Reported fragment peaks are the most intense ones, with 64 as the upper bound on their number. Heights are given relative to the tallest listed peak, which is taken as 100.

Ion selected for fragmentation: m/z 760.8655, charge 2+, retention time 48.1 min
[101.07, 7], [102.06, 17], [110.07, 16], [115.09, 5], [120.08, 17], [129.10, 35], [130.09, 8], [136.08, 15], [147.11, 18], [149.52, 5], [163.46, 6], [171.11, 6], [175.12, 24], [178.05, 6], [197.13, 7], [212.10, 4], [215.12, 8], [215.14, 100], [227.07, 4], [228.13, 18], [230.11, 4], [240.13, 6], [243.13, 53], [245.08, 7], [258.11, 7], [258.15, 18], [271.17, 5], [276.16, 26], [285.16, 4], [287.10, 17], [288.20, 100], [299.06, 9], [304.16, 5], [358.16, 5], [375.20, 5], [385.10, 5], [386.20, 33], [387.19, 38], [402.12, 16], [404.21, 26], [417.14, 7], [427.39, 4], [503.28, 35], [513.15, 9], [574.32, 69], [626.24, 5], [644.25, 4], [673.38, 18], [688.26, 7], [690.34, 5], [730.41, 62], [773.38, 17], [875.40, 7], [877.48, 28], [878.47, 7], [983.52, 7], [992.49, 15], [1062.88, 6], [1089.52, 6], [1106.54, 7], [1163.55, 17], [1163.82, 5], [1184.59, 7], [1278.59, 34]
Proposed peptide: IEDGNDFGVAVQEK - 99%
Mods: none
Chemical formula: C65H101N17O25
Share of listed intensity explained: 72%
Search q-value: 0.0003
Order not fixed by the main ion series: I1-E2
Peak assignments:
[101.07, 7] <imm. Q>, [102.06, 17] <imm. E>, [110.07, 16] <n/a>, [115.09, 5] <n/a>, [120.08, 17] <imm. F>, [129.10, 35] <y(1)-H2O>, [130.09, 8] <y(1)-NH3>, [136.08, 15] <n/a>, [147.11, 18] <y(1)>, [149.52, 5] <n/a>, [163.46, 6] <n/a>, [171.11, 6] <internal VA>, [175.12, 24] <n/a>, [178.05, 6] <n/a>, [197.13, 7] <n/a>, [212.10, 4] <n/a>, [215.12, 8] <n/a>, [215.14, 100] <a(2)>, [227.07, 4] <internal ED-H2O>, [228.13, 18] <internal VQ>, [230.11, 4] <internal QE-CO>, [240.13, 6] <n/a>, [243.13, 53] <b(2)>, [245.08, 7] <internal ED>, [258.11, 7] <internal QE>, [258.15, 18] <y(2)-H2O>, [271.17, 5] <n/a>, [276.16, 26] <y(2)>, [285.16, 4] <n/a>, [287.10, 17] <internal DGN>, [288.20, 100] <n/a>, [299.06, 9] <n/a>, [304.16, 5] <internal FGV>, [358.16, 5] <b(3)>, [375.20, 5] <internal FGVA>, [385.10, 5] <n/a>, [386.20, 33] <y(3)-H2O>, [387.19, 38] <y(3)-NH3>, [402.12, 16] <internal DGND>, [404.21, 26] <y(3)>, [417.14, 7] <n/a>, [427.39, 4] <n/a>, [503.28, 35] <y(4)>, [513.15, 9] <n/a>, [574.32, 69] <y(5)>, [626.24, 5] <b(6)-H2O>, [644.25, 4] <b(6)>, [673.38, 18] <y(6)>, [688.26, 7] <n/a>, [690.34, 5] <n/a>, [730.41, 62] <y(7)>, [773.38, 17] <n/a>, [875.40, 7] <n/a>, [877.48, 28] <y(8)>, [878.47, 7] <n/a>, [983.52, 7] <n/a>, [992.49, 15] <y(9)>, [1062.88, 6] <n/a>, [1089.52, 6] <y(10)-NH3>, [1106.54, 7] <y(10)>, [1163.55, 17] <y(11)>, [1163.82, 5] <n/a>, [1184.59, 7] <n/a>, [1278.59, 34] <y(12)>

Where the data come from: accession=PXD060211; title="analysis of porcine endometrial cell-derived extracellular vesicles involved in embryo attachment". Sample species: Sus scrofa domesticus. Sample conditions: strain: primary endometrial cells; material: extracellular vesicles from cell culture medium; medium: DMEM without fetal bovine serum. Digested with trypsin. The instrument was Q Exactive.